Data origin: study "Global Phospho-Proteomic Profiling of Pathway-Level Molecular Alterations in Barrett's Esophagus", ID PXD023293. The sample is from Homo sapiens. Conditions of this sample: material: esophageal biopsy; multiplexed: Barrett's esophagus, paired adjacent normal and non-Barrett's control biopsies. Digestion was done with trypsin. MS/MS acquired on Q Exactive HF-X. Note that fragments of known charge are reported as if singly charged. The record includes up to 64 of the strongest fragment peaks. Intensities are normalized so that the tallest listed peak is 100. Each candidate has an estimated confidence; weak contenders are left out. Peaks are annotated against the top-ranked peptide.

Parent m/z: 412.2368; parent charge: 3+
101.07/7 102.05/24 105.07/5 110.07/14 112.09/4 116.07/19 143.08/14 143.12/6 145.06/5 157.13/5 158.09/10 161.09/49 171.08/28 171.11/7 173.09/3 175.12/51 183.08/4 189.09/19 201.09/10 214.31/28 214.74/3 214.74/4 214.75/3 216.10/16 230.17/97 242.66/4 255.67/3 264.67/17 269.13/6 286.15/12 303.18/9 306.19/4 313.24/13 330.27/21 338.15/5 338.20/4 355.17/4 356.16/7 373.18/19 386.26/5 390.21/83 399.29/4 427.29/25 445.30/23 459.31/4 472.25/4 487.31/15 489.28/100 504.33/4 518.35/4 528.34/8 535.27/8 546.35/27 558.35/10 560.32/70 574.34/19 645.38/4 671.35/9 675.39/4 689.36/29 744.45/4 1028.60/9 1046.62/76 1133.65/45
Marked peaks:
mz,ion
175.12,y1
303.18,y2
390.21,y3
489.28,y4
560.32,y5
689.36,y6
1046.62,y7
1133.65,y8
189.09,b2
546.35,b3
675.39,b4
338.20,b4 2+
158.09,y1-NH3
286.15,y2-NH3
373.18,y3-NH3
472.25,y4-NH3
671.35,y6-H2O
1028.60,y7-H2O
171.08,b2-H2O
528.34,b3-H2O
264.67,b3-H2O 2+
161.09,a2
518.35,a3
143.12,int. AV-CO
171.11,int. AV
173.09,int. EA-CO
183.08,int. EA-H2O
201.09,int. EA
216.10,int. SQ
427.29,int. SK(+229.16)-H2O
445.30,int. SK(+229.16)
459.31,int. K(+229.16)E-CO
487.31,int. K(+229.16)E
558.35,int. K(+229.16)EA
574.34,int. SK(+229.16)E
645.38,int. SK(+229.16)EA
101.07,immonium Q
102.05,immonium E
112.09,immonium R-NH3
230.17,intact tag
First choice: TSK(+229.16)EAVSQR - confident
Theoretical neutral mass: 1233.6880 Da; Precursor error: +0.5 ppm; Share of listed intensity explained: 83%; Bond coverage: 8 of 8; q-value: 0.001; Organism: Homo sapiens